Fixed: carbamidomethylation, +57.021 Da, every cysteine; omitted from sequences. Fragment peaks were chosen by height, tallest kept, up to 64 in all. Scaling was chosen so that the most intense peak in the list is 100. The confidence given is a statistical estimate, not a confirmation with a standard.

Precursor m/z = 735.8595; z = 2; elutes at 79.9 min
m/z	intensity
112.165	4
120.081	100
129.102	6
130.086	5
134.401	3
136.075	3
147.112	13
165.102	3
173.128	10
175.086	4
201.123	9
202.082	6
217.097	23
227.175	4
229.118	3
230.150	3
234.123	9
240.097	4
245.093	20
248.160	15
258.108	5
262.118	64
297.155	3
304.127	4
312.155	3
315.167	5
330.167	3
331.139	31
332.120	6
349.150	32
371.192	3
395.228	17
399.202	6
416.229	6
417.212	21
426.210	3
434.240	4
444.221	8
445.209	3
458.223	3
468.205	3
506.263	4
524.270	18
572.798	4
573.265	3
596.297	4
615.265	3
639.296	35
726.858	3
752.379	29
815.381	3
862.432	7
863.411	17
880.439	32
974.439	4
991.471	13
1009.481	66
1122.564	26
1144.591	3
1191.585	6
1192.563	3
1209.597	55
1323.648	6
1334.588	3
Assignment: FNSLEQIDEFTK
Certainty: secure, 99%
Elemental formula: C66H99N15O23
Theoretical neutral mass: 1469.7038 Da
Mass error: +0.4 ppm
Source protein: Cytochrome b559 subunit alpha (psbE, P06851)
Location: 70-81
Organism: Marchantia polymorpha
Measured neutral mass: 1469.704 Da
Order not shown by the fragments: none
Assigned peaks: 120.081: imm F, 1009.481: y8, 262.118: b2, 1209.597: y10, 639.296: y5, 349.150: b3, 880.439: y7, 331.139: b3-H2O, 752.379: y6, 1122.564: y9, 245.093: b2-NH3, 524.270: y4, 395.228: y3, 863.411: y7-NH3, 248.160: y2, 991.471: y8-H2O, 147.112: y1, 173.128: int. SL-CO, 234.123: a2, 201.123: int. SL, 444.221: b4-H2O, 862.432: y7-H2O, 332.120: b3-NH3, 129.102: y1-H2O, 202.082: int. NS, 1323.648: y11, 1191.585: y10-H2O, 258.108: int. EQ, 130.086: y1-NH3, 315.167: int. NSL, 506.263: y4-H2O, 240.097: int. EQ-H2O, 596.297: y10-H2O²⁺, 297.155: int. NSL-H2O, 458.223: int. SLEQ, 230.150: y2-H2O, 312.155: int. SLE-H2O, 445.209: b4-NH3, 371.192: int. LEQ, 330.167: int. SLE, 1192.563: y10-NH3, 726.858: prec-H2O²⁺, 573.265: b5-H2O, 229.118: int. ID

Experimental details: The sample analysed here came from Marchantia polymorpha. Conditions of this sample: run type: fraction series; material: thallus with rhizoids; pooled conditions: Tak-1, Tak-2, Mpfer-1, Mpmri-1; extract: strong cation exchange fractionation; fraction: SCX fraction 6. The digest was prepared with trypsin. Acquisition details: instrument Q Exactive Plus, fragmentation HCD.